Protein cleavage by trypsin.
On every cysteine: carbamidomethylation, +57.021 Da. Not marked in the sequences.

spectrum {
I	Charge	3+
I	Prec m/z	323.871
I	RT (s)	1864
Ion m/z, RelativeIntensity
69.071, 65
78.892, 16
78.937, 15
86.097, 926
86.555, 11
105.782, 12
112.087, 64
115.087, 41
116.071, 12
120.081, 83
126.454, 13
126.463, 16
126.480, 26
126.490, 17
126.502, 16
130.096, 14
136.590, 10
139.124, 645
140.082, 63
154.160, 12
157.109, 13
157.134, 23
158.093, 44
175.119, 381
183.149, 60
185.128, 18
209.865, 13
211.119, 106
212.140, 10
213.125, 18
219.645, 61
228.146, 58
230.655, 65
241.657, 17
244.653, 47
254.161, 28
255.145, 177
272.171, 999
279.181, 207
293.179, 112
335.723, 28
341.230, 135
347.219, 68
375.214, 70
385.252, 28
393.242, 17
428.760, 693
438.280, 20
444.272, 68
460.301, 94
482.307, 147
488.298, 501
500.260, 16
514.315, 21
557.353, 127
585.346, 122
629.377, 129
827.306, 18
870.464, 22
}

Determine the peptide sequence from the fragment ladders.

The precursor has m/z 323.871 and charge 3+, which gives a neutral mass of 968.591 Da.

In the y series, reading runs from the C-terminus and begins at water plus a proton (19.018):
y1 175.119: +156.101 = R
y2 272.171: +97.052 = P
y3 385.252: +113.081 = L/I
y4 482.307: +97.055 = P
y5 629.377: +147.070 = F
Beyond the last y ion, up to the whole peptide (MH+): 340.22 = a gap, left open

b ladder, starting at 1.007 for a proton, read from the N-terminus:
b2 185.128: +184.121 = a gap that may be A + L/I (this step gives no order)
b3 341.230: +156.102 = R
b4 488.298: +147.068 = F
b5 585.346: +97.048 = P
Subtracting water and the last b ion from MH+: 366.24 = a gap, left open

Sequence with mass gaps: <184.121>RFPLPR. Any L could be I.

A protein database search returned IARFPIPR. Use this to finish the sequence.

- IA: calculated 184.121, observed 184.121
Peptide mass: 968.592 Da (calculated).

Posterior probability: 99%
Assigned peaks: 86.10 -> immonium L/I; 112.09 -> immonium R-NH3; 120.08 -> immonium F; 136.59 -> y2²⁺; 157.11 -> y1-H2O; 157.13 -> a2; 158.09 -> y1-NH3; 175.12 -> y1; 185.13 -> b2; 228.15 -> AR internal; 241.66 -> y4²⁺; 244.65 -> b4²⁺; 254.16 -> y2-H2O; 255.15 -> y2-NH3; 272.17 -> y2; 293.18 -> b5²⁺; 341.23 -> b3; 375.21 -> ARF internal; 385.25 -> y3; 393.24 -> y6²⁺; 428.76 -> y7²⁺; 460.30 -> a4; 482.31 -> y4; 488.30 -> b4; 514.32 -> RFPI internal; 557.35 -> a5; 585.35 -> b5; 629.38 -> y5